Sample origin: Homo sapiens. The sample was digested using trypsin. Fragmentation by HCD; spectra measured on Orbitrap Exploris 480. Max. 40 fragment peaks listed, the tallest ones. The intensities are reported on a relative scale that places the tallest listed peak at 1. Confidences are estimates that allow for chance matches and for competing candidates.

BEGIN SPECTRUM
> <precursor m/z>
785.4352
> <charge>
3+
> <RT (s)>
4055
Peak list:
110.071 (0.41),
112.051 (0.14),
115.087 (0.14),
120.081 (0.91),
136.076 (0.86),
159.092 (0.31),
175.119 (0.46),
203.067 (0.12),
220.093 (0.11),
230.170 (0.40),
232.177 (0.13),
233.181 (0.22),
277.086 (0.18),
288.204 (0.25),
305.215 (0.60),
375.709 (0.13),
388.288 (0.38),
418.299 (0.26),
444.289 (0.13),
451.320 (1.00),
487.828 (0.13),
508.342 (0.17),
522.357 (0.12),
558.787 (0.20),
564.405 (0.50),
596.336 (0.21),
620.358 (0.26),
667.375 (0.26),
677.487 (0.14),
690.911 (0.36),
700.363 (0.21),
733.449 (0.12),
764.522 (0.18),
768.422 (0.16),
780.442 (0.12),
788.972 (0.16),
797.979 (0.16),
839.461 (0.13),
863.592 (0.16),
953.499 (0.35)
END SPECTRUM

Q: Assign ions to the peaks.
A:
y1	451.320
y2	564.405
y3	677.487
y4	764.522
y5	863.592
b3	596.336
b4	667.375
b5	768.422
b6	839.461
b7	953.499
immonium Y	136.076
whole tag	305.215

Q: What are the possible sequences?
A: [TMTpro]-YGAATANYM[Oxidation]EVVSLLK[TMTpro]
Match confidence: 99%
Lower-ranked matches: n/a

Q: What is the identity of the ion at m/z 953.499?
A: It is b7 at m/z 953.499: the first 7 residues (YGAATAN), charge 1+.

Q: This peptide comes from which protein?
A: Glycerol-3-phosphate dehydrogenase, mitochondrial (GPD2, P43304), residues 239 to 254.

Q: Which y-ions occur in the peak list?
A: y1, y2, y3, y4 and y5.